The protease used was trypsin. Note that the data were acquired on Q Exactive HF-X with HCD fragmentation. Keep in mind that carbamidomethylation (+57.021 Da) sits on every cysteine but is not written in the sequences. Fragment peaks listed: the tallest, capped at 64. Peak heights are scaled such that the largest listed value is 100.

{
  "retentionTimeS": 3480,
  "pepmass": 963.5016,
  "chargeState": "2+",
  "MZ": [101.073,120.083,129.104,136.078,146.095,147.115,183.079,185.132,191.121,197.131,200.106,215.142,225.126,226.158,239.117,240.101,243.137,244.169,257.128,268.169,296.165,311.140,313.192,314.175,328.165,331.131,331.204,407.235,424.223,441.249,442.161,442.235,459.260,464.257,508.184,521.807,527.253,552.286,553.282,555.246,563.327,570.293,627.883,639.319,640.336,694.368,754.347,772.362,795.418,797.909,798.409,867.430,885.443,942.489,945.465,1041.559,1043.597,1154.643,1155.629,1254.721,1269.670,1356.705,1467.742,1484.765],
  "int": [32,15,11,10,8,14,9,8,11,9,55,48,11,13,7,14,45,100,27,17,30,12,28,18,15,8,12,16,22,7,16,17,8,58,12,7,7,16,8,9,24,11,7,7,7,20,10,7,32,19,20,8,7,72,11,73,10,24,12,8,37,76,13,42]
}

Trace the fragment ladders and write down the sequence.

A neutral mass of 1924.989 Da follows from the precursor at m/z 963.5016 with charge 2+.

y series | from C-terminus | start H2O + H+ (19.018):
y1 147.115: +128.097 = K
y2 244.169: +97.054 = P
y3 407.235: +163.066 = Y
y4 464.257: +57.022 = G
y5 563.327: +99.070 = V
y6 694.368: +131.041 = M
y7 795.418: +101.050 = T
y8 942.489: +147.071 = F
y9 1041.559: +99.070 = V
y10 1154.643: +113.084 = L/I
y11 1269.670: +115.027 = D
y12 1356.705: +87.035 = S
y13 1484.765: +128.060 = Q
Last y ion to MH+: 441.23 = residues not identified by this step

b series | from N-terminus | start H+ (1.007):
b2 243.137: +242.130 = a gap (could be E + L/I, or K + N, in either order)
b3 314.175: +71.038 = A
b4 442.235: +128.060 = Q
b5 570.293: +128.058 = Q
b7 772.362: +202.069 = a gap (could be A + M, or D + S, in either order)
b8 885.443: +113.081 = L/I

From these steps alone: [gap 242.130]AQQSDLVFTMVGYPK. Read L as L or I.

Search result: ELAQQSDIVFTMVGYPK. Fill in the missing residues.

Gap 242.130 -> EL (242.127)
Its calculated mass is 1924.960 Da, and the precursor gives 1924.989.

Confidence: near certain, 99%
Annotated peaks: 101.073 = immonium Q, 120.083 = immonium F, 129.104 = y1-H2O, 136.078 = immonium Y, 147.115 = y1, 185.132 = int. LA, 200.106 = int. AQ, 215.142 = a2, 225.126 = b2-H2O, 226.158 = y2-H2O, 243.137 = b2, 244.169 = y2, 257.128 = int. QQ, 296.165 = b3-H2O, 313.192 = int. LAQ, 314.175 = b3, 328.165 = int. AQQ, 331.131 = int. QSD, 407.235 = y3, 424.223 = b4-H2O, 441.249 = int. LAQQ, 442.235 = b4, 464.257 = y4, 552.286 = b5-H2O, 563.327 = y5, 570.293 = b5, 639.319 = b6-H2O, 694.368 = y6, 754.347 = b7-H2O, 772.362 = b7, 795.418 = y7, 797.909 = y14-H2O++, 798.409 = y14-NH3++, 867.430 = b8-H2O, 885.443 = b8, 942.489 = y8, 1041.559 = y9, 1154.643 = y10, 1269.670 = y11, 1356.705 = y12, 1467.742 = y13-NH3, 1484.765 = y13